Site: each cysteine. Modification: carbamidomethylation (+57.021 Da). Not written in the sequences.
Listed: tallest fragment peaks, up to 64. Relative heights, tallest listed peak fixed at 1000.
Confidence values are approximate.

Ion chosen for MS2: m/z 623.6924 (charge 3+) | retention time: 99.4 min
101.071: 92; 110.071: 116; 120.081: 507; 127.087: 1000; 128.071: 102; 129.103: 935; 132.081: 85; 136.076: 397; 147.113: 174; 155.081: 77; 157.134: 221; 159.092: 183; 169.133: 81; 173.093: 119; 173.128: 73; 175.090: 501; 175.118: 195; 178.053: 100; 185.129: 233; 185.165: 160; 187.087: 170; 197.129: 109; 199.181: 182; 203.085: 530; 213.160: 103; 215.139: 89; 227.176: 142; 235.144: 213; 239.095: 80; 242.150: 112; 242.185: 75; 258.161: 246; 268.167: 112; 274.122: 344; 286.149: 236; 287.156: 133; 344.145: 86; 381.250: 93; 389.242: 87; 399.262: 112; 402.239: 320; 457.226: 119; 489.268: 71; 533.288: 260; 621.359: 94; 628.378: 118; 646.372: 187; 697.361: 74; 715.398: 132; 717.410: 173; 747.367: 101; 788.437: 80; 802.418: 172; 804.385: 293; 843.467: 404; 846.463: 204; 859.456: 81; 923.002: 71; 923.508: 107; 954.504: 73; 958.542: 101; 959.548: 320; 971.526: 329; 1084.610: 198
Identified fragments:
y1 +K	147.113
y5	628.378
y8 +GAS	843.467
y9 +Q	971.526
y10 +L	1084.610
b2 +AM	203.085
b3 +A	274.122
y1-H2O	129.103
y9-NH3	954.504
a2	175.090
internal ALLT	399.262
immonium Q	101.071
Sequence: AMALLTALLQGASPVERK, 90%
Mods: none | Formula: C82H145N23O24S | Monoisotopic mass: 1868.0554 Da | Precursor mass error: +0.0 ppm | Explained intensity: 30% | Source protein: Engulfment and cell motility protein 3 (ELMO3, Q96BJ8)

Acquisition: The sample material stems from Homo sapiens. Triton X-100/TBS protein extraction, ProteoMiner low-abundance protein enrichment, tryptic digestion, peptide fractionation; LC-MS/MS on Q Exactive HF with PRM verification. The sample: material: colon tissue; method: LC-MS/MS, Q Exactive HF. The protease used was trypsin. The experiment used HCD for fragmentation.